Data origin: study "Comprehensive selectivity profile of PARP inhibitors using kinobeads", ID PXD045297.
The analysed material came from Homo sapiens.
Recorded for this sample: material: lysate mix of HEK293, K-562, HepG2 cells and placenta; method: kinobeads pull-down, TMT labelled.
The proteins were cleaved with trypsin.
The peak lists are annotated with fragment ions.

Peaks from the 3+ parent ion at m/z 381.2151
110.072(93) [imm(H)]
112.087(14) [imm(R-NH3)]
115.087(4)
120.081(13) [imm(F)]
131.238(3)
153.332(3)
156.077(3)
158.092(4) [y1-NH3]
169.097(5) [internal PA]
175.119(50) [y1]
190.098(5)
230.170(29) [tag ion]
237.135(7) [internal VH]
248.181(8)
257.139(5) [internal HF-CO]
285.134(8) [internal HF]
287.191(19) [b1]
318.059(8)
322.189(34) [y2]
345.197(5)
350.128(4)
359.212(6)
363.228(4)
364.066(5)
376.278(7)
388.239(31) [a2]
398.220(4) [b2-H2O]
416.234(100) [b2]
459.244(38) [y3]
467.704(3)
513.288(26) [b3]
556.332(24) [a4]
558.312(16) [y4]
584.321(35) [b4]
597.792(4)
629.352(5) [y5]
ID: [+229.1629]-GEPAVHFR, probability 0.99
Bonds covered: 7 of 7
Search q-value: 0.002
Protein match: Tyrosine-protein kinase receptor TYRO3 (TYRO3, Q06418)
Location: 471-478
Observed mass: 1140.623 Da
Residues the ladder does not order: none